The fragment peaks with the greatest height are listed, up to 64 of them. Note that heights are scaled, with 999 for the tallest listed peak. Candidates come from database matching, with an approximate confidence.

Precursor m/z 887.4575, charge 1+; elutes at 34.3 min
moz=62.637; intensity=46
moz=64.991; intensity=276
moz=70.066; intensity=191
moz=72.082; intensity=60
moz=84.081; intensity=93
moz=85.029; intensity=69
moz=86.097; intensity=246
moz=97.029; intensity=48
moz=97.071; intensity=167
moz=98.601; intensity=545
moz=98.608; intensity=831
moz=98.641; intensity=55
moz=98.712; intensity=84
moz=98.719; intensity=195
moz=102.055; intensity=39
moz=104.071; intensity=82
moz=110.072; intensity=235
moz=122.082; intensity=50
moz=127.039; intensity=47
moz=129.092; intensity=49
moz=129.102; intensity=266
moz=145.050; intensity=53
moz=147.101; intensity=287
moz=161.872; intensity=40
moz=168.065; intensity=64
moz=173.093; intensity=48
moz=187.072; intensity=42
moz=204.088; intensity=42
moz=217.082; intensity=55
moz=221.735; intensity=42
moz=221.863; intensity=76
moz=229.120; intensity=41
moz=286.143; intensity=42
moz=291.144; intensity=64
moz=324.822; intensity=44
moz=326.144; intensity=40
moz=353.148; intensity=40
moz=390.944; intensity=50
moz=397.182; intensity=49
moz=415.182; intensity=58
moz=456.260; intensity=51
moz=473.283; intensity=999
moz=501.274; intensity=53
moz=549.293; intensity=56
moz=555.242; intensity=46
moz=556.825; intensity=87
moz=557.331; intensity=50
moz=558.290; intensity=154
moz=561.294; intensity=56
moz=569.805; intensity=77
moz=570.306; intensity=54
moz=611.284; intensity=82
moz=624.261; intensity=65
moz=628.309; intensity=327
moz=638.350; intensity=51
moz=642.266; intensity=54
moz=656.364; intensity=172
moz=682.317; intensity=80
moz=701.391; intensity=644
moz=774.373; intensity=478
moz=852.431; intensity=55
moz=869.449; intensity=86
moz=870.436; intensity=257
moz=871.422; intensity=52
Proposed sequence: GEVEGRAGL
Confidence: 0.95
Modified residues: none; Molecular formula: C36H62N12O14; Error: -0.7 ppm; Bonds covered: 4 of 8; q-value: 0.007; Source protein: Zinc finger protein 407 (ZNF407, Q9C0G0); Protein positions: 2000-2008; Precursor neutral mass: 886.450 Da; Order not shown by the fragments: G1-E2, G5-R6, A7-L9
Interpreted peaks: 72.08 is V immonium; 86.10 is L/I immonium; 102.06 is E immonium; 187.07 is b2; 286.14 is b3; 415.18 is b4; 456.26 is y5-NH3; 473.28 is y5; 611.28 is b6-NH3; 628.31 is b6; 682.32 is b7-NH3; 701.39 is y7; 869.45 is prec-H2O; 870.44 is prec-NH3

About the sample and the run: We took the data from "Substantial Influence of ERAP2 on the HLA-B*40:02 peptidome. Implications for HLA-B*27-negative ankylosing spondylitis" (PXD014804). The material is from Homo sapiens. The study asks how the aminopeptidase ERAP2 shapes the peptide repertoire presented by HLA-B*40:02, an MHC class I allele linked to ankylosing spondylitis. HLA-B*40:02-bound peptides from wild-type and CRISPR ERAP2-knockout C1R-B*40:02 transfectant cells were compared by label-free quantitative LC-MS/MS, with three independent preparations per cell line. Conditions of this sample: strain: HMy2.C1R transfected with HLA-B*40:02; material: B lymphoblastoid cells; extract: HLA class I-bound peptides (W6/32 immunoaffinity, acid elution). Data were acquired on peptides that had not been treated with a protease. The peptide ions were fragmented by HCD; the mass spectrometer was Q Exactive.